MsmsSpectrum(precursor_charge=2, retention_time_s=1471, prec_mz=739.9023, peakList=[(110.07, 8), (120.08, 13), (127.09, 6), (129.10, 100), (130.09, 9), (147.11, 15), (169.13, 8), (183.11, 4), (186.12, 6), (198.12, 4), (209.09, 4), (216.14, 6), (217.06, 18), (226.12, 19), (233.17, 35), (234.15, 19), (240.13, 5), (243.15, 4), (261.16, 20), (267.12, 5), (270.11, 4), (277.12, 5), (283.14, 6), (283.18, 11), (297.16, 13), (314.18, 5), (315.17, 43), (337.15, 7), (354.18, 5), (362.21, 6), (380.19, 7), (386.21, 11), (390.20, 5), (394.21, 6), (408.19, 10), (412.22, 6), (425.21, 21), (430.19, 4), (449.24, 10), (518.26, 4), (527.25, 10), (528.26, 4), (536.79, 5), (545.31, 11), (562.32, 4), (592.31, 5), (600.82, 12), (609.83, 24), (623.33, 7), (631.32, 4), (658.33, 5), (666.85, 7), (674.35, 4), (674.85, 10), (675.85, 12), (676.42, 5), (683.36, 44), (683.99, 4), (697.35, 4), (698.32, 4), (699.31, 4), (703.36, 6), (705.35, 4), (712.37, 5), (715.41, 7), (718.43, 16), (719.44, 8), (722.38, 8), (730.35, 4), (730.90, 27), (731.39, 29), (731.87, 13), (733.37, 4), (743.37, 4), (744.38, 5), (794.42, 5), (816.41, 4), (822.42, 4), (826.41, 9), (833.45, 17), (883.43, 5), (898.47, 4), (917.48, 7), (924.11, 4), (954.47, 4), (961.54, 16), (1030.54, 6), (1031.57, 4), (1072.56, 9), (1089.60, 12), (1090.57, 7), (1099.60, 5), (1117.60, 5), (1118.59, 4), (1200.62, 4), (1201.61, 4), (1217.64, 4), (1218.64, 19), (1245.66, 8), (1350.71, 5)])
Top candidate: IFEQKDRLSQSK
Est. probability: 0.99
Mass error: +0.8 ppm | Intensity explained: 54% | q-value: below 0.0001 | Source protein: Eukaryotic translation initiation factor 3 subunit B (Eif3b, Q8JZQ9) | Position in protein: 719-730 | Protein's organism: Mus musculus | Measured neutral mass: 1477.790 Da | Order not fixed by the main ion series: D6-R7
Ions assigned: 147.11 (y1), 234.15 (y2), 362.21 (y3), 449.24 (y4), 562.32 (y5), 833.45 (y7), 961.54 (y8), 1089.60 (y9), 545.31 (y9++), 1218.64 (y10), 609.83 (y10++), 683.36 (y11++), 261.16 (b2), 390.20 (b3), 518.26 (b4), 917.48 (b7), 1117.60 (b9), 1245.66 (b10), 623.33 (b10++), 666.85 (b11++), 129.10 (y1-H2O), 130.09 (y1-NH3), 216.14 (y2-H2O), 536.79 (y9-NH3++), 600.82 (y10-H2O++), 674.35 (y11-H2O++), 674.85 (y11-NH3++), 243.15 (b2-H2O), 743.37 (b6-H2O), 658.33 (b11-NH3++), 233.17 (a2), 730.90 (p-H2O++), 731.39 (p-NH3++), 277.12 (int. FE), 386.21 (int. EQK), 120.08 (imm F)

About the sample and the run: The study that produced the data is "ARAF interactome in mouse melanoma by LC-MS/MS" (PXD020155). Sample from Mus musculus. NP40 lysis; anti-ARAF immunoprecipitation with protein-A magnetic beads; on-bead trypsin/LysC digestion; C18 StageTip desalting; nanoLC on a 50 cm C18 column; Q Exactive HF-X, data-dependent top-20 HCD, label-free. The protease used was trypsin. MS instrument: Q Exactive HF-X | fragmentation: HCD.